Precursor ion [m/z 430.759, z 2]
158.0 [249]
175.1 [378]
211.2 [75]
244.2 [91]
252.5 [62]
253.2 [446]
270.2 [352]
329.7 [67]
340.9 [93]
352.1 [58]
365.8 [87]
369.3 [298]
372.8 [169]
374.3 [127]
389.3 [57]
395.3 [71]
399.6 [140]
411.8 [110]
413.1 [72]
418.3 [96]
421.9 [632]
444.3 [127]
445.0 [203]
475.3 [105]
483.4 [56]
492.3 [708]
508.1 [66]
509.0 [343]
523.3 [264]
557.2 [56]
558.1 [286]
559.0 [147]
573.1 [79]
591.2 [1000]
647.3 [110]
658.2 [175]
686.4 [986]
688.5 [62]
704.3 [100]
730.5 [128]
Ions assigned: 591.2 -> y(5) | 686.4 -> b(6) | 492.3 -> y(4) | 421.9 -> precursor-H2O(2+) | 253.2 -> b(2)-NH3 | 175.1 -> y(1) | 270.2 -> b(2) | 369.3 -> b(3) | 523.3 -> b(5) | 158.0 -> y(1)-NH3 | 374.3 -> y(6)(2+) | 395.3 -> y(3) | 352.1 -> b(3)-NH3
Suggested sequence: IRVPGYR
ID confidence: high
Mods: none; Chemical formula: C39H65N13O9; Share of listed intensity explained: 64%; Bonds covered: 6 of 6; From protein: Multifunctional fusion protein (secD, B2UL50); Location: 174-180

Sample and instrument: The sample was taken from Akkermansia muciniphila ATCC BAA-835. Sample details: strain: Muc T (ATCC BAA-835); material: cells; genotype: wild type; medium: basal medium with 0.5% purified mucin; time: 15 h. Digested with trypsin. Acquisition: CID on LTQ Orbitrap. Expect fragment mass errors of up to 0.5 m/z.